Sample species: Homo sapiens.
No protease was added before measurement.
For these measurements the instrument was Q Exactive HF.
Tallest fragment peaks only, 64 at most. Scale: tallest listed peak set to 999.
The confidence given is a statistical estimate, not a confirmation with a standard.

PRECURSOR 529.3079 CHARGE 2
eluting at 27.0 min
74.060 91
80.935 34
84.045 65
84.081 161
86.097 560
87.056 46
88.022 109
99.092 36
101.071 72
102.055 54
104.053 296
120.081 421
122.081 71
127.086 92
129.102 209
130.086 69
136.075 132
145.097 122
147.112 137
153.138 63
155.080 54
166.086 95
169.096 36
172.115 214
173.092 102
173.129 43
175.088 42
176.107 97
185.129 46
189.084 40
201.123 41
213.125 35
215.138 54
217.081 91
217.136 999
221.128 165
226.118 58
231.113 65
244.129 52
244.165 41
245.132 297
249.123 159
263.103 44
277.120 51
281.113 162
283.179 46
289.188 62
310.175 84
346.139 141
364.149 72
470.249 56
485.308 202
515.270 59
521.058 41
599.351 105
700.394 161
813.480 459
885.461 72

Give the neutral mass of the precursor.
Neutral mass: 1056.601 Da; formula: (m/z − 1.00728) × 2.

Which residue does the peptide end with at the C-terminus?
Lysine (K)

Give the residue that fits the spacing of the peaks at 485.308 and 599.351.
The difference is 114.043, which corresponds to asparagine (N), residue mass 114.043.

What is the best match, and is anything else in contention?
MILTNPVAAK
How sure: firm

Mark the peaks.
{"imm. T": 74.060, "imm. K-NH3": 84.081, "imm. L/I": 86.097, "imm. N": 87.056, "imm. M": 104.053, "y1-H2O": 129.102, "y1-NH3": 130.086, "y1": 147.112, "y2-NH3": 201.123, "int(LT)": 215.138, "a2": 217.136, "b2": 245.132, "y3": 289.188, "y5": 485.308, "y6": 599.351, "y7": 700.394, "y8": 813.480}

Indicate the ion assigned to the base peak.
That peak, m/z 217.136, is a2: the first 2 residues (MI), charge 1+, minus CO.